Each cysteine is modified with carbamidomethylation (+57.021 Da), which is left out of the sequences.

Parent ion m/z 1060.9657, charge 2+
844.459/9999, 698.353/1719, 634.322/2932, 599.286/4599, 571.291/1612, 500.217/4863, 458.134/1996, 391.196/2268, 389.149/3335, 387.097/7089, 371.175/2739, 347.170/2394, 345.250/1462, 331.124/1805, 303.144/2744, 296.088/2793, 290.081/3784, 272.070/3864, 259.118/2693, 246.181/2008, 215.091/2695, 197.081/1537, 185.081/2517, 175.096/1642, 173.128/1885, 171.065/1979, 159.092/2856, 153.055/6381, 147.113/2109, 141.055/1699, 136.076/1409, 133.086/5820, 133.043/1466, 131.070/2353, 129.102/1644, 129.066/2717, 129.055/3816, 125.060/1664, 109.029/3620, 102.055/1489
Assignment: ECDADGWTNDIPICEVVK (probable, 90%)
Modifications: only the fixed ones | Chemical formula: C89H137N23O33S2 | Calculated mass: 2119.9191 Da | Precursor mass error: -1.0 ppm | Share of listed intensity explained: 52% | Backbone bonds with an ion: 6 of 17 | Protein: Complement factor H (Cfh, Q91YB6) | Taxon: Rattus norvegicus | Neutral mass: 2119.917 Da | Order not fixed by the main ion series: E1-C2, D3-I11, P12-I13, C14-E15
Assigned peaks: 147.113 y1 | 246.181 y2 | 345.250 y3 | 634.322 y5 | 844.459 y7 | 290.081 b2 | 129.102 y1-18 | 272.070 b2-18 | 387.097 b3-18 | 458.134 b4-18 | 102.055 a1 | 331.124 internal TND | 371.175 internal PIC | 389.149 internal CEV | 500.217 internal PICE | 599.286 internal PICEV | 698.353 internal PICEVV | 133.043 immonium C(cam) | 159.092 immonium W

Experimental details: The sample is from Rattus norvegicus. Recorded for this sample: method: nanoLC-MS/MS, data-dependent acquisition, label-free. Enzyme used for proteolysis: trypsin.